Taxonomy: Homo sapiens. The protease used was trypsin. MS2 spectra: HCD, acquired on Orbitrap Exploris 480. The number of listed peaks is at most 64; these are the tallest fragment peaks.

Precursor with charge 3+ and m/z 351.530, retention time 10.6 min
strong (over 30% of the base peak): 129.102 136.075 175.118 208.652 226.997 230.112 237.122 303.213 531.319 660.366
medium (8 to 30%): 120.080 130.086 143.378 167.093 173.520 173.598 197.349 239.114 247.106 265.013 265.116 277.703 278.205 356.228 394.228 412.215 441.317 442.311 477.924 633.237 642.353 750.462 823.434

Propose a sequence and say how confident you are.
1) KTYEDLKR (0.99)

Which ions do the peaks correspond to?
175.12 → y1
303.21 → y2
208.65 → y3^2
531.32 → y4
660.37 → y5
823.43 → y6
412.22 → y6^2
642.35 → y5-H2O
136.08 → imm(Y)

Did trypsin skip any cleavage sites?
The enzyme failed to cut after K1 and K7, giving a count of 2.

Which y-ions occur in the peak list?
y1, y2, y3, y4, y5 and y6.

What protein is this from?
Splicing factor 3A subunit 3 (SF3A3, Q12874), residues 490 to 497.

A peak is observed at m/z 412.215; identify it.
At m/z 412.215 the ion is y6^2, which denotes the last 6 residues (YEDLKR), charge 2+.